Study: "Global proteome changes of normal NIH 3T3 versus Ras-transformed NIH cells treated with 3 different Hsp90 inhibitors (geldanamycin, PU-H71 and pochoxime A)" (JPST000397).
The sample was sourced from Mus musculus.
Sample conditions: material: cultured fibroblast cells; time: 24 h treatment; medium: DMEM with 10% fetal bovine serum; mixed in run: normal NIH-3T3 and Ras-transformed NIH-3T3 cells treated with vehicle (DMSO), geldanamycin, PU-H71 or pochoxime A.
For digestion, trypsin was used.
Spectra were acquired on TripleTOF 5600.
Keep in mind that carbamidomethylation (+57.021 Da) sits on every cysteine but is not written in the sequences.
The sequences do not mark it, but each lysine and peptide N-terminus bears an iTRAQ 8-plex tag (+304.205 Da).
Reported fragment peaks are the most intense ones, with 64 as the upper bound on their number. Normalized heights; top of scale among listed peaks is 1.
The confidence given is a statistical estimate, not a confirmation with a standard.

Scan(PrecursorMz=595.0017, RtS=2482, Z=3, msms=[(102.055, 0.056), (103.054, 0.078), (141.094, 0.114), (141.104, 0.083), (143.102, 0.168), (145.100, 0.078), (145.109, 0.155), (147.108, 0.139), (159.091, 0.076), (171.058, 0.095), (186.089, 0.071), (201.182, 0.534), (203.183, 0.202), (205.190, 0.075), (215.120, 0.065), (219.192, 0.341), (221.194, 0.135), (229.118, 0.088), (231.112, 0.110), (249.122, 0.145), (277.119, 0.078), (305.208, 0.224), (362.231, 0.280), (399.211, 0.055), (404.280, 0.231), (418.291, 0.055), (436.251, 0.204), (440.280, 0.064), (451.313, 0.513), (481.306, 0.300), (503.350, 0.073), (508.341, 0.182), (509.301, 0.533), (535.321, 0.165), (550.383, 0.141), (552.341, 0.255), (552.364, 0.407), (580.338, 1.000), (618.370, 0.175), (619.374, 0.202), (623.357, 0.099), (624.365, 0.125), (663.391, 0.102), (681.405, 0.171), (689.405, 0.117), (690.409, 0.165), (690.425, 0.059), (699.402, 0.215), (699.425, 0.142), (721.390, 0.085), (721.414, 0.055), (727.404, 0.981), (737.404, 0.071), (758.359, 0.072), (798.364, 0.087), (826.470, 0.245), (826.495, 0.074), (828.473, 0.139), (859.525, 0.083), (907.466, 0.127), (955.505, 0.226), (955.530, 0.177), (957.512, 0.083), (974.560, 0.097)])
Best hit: GFAFVEFETK (prob. 0.99)
Mods: only the fixed ones | Chemical formula: C71[13C]14H127N17[15N]2O22 | Error: +1.1 ppm | Cleavages seen: 9 of 9 | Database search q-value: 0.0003
Ions assigned:
y1 451.313
y2 552.364
y3 681.405
y4 828.473
y5 957.512
b1 362.231
b2 509.301
b3 580.338
b4 727.404
b5 826.470
b6 955.505
y3-H2O 663.391
a2 481.306
a3 552.341
internal-VE 229.118
internal-EF-CO 249.122
internal-EF 277.119
imm. E 102.055